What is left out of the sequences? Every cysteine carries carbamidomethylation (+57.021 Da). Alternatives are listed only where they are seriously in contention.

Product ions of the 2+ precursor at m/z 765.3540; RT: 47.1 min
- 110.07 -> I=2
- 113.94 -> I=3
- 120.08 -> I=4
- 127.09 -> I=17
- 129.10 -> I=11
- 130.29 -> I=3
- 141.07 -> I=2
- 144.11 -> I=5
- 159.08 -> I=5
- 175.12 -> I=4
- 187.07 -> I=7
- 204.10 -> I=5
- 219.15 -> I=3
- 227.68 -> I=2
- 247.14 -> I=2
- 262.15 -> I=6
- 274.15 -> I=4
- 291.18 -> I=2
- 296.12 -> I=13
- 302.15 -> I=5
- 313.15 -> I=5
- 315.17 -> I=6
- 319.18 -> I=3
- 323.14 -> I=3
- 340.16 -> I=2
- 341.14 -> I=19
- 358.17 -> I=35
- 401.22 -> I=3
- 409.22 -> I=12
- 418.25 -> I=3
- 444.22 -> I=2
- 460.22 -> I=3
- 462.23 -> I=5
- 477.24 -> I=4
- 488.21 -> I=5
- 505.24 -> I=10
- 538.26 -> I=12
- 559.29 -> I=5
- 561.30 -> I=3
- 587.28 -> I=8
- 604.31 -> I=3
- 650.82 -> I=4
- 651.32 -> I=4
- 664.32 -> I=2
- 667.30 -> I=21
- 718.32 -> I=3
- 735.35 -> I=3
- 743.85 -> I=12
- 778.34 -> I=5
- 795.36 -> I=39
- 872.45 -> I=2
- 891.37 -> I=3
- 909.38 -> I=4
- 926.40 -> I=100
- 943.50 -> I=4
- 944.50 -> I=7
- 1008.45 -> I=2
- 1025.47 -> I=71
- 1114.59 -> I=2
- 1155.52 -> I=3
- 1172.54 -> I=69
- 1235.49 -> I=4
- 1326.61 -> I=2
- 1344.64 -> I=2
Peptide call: GEK(carb)FVMQEEFSR (90%)
Modifications: carbamylation on K3 | Calculated monoisotopic mass: 1528.6980 Da | Precursor error: -3.0 ppm | Share of listed intensity explained: 74% | Bond coverage: 10 of 11 | Protein's organism: Homo sapiens | Order taken from the database: G1-E2
Peaks accounted for:
| m/z | ion |
|---|---|
| 175.12 | y1 |
| 262.15 | y2 |
| 409.22 | y3 |
| 538.26 | y4 |
| 667.30 | y5 |
| 795.36 | y6 |
| 926.40 | y7 |
| 1025.47 | y8 |
| 1172.54 | y9 |
| 187.07 | b2 |
| 358.17 | b3 |
| 505.24 | b4 |
| 604.31 | b5 |
| 735.35 | b6 |
| 778.34 | y6-NH3 |
| 1008.45 | y8-NH3 |
| 1326.61 | y10-NH3 |
| 340.16 | b3-H2O |
| 341.14 | b3-NH3 |
| 488.21 | b4-NH3 |
| 587.28 | b5-NH3 |
| 718.32 | b6-NH3 |
| 159.08 | a2 |
| 477.24 | a4 |
| 219.15 | FV-CO internal |
| 247.14 | FV internal |
| 291.18 | K(carb)F-CO internal |
| 319.18 | K(carb)F internal |
| 418.25 | K(carb)FV internal |
| 120.08 | immonium F |

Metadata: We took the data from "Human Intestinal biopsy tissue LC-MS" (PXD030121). Source species: Homo sapiens. Recorded for this sample: material: colon biopsy tissue; clinical group: severe ulcerative colitis; treatment: none (no infliximab history). Proteins were digested with trypsin. The mass spectrometer used was Orbitrap Exploris 480, with HCD as the fragmentation method.